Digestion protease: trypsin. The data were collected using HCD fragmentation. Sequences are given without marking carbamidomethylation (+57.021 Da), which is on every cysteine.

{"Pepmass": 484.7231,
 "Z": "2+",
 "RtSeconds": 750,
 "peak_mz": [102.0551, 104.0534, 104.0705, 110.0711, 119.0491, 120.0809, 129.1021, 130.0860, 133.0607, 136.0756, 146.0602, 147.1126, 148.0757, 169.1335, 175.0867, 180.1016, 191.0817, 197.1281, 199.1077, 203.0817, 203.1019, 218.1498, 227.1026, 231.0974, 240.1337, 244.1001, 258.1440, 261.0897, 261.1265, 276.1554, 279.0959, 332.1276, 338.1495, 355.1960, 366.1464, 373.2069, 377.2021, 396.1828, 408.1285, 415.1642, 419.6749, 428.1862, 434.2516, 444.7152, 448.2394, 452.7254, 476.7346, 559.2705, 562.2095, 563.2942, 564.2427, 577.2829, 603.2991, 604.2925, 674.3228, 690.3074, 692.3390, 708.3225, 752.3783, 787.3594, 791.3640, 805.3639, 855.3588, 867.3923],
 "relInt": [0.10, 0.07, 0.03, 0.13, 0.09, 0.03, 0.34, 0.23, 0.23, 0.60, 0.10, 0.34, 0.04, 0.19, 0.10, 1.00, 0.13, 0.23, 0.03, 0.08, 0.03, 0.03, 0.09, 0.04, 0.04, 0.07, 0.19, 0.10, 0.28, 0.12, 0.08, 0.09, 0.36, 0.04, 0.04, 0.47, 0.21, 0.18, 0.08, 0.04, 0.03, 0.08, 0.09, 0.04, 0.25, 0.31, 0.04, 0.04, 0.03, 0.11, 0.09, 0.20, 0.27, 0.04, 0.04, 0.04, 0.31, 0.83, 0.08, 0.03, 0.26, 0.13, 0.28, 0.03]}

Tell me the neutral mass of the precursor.
Applying (m/z − 1.00728) × 2 yields 967.432 Da.

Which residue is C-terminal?
It is lysine (K).

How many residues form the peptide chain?
Residue count: 8.

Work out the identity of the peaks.
* 102.06 = immonium E
* 104.05 = immonium M
* 129.10 = y1-H2O+
* 130.09 = y1-NH3+
* 147.11 = y1+
* 197.13 = b2-CH4SO+
* 258.14 = y2-H2O+
* 261.13 = b2+
* 276.16 = y2+
* 332.13 = MEA internal
* 377.20 = y3+
* 396.18 = y7-CH4SO++
* 408.13 = M(ox)ME internal
* 428.19 = y7++
* 448.24 = y4+
* 452.73 = parent-CH4SO++
* 559.27 = y5-H2O+
* 577.28 = y5+
* 690.31 = y6-H2O+
* 708.32 = y6+
* 791.36 = y7-CH4SO+
* 855.36 = y7+

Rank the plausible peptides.
LM(ox)MEATEK
P(correct): 99%
Next best: -

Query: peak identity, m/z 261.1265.
m/z: 261.1265 | Ion: b2+ | Description: the first 2 residues (LM), charge 1+

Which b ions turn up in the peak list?
b2.

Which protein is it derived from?
Dimethylaniline monooxygenase [N-oxide-forming] 4 (FMO4, P31512), residues 404 to 411.

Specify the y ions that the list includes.
y1, y2, y3, y4, y5, y6 and y7.